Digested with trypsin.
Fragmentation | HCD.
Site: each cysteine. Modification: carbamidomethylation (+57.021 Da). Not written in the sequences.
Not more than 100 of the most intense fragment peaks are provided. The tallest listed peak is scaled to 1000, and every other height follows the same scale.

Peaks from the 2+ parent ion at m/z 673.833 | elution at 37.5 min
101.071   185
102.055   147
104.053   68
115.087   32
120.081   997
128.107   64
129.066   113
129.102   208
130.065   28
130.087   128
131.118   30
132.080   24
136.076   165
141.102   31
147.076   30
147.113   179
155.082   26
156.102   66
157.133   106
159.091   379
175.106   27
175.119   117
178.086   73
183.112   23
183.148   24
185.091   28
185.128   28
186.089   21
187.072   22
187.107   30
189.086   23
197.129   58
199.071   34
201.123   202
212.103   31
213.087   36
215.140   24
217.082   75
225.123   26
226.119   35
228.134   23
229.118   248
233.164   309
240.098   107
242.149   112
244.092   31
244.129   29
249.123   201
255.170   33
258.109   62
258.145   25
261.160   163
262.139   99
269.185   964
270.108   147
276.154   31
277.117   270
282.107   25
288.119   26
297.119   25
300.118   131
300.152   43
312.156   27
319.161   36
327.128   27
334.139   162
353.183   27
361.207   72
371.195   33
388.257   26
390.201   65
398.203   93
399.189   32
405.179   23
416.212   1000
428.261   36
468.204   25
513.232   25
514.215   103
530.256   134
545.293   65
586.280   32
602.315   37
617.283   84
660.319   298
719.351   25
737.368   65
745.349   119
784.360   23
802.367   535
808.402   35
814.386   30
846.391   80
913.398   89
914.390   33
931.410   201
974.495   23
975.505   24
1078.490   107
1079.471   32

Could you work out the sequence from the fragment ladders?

Given a precursor m/z of 673.833 and a charge of 2+, the neutral mass equals 1345.651 Da.

Stepping through the y ions from the C-terminus, beginning from water plus a proton (19.018):
y1 147.113: +128.095 = K
y2 262.139: +115.026 = D
y3 319.161: +57.022 = G
y4 416.212: +97.051 = P
y5 530.256: +114.044 = N
y6 617.283: +87.027 = S
y? 745.349: +128.066 = a gap that could be Q, or A + G
y? 802.367: +57.018 = G
y? 931.410: +129.043 = E
Beyond the last y ion, up to the whole peptide (MH+): 415.25 = unidentified residues

b series read N-terminus first; origin at a proton (1.007):
b1 156.102: +155.095 = L/I with the terminal +42.01
b2 269.185: +113.083 = L/I
b4 545.293: +276.108 = a gap that could be E + F
b5 602.315: +57.022 = G

Joining the ladders at b 269.185 and y 931.410: 147.07 = F

So far the sequence reads [Acetyl]-LLFEG[128.066]SNPGDK, with masses in place of the unread parts. Any L could be I.

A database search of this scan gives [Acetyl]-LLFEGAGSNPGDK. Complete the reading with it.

AG weighs 128.059, for the gap of 128.066.
Whole peptide: calculated 1345.651 Da, measured 1345.651.

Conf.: 0.99
Interpreted peaks: 416.212: y4, 120.081: immonium F, 269.185: b2, 802.367: y9, 233.164: int. LF-CO, 277.117: int. FE, 129.102: y1-H2O, 249.123: int. FE-CO, 931.410: y10, 101.071: int. GA-CO, 147.113: y1, 261.160: int. LF, 334.139: int. FEG, 270.108: int. PGD, 102.055: immonium E, 530.256: y5, 130.087: y1-NH3, 745.349: y8, 129.066: int. GA, 240.098: int. EGA-H2O, 262.139: y2, 398.203: y4-H2O, 913.398: y10-H2O, 617.283: y6, 156.102: b1, 390.201: int. LFE, 545.293: b4, 128.107: a1, 258.109: int. EGA, 602.315: b5, 319.161: y3, 914.390: y10-NH3, 399.189: y4-NH3, 212.103: int. NP, 244.129: y2-H2O, 388.257: a3, 155.082: int. PG, 513.232: y5-NH3, 405.179: int. FEGA, 784.360: y9-H2O, 187.072: int. EG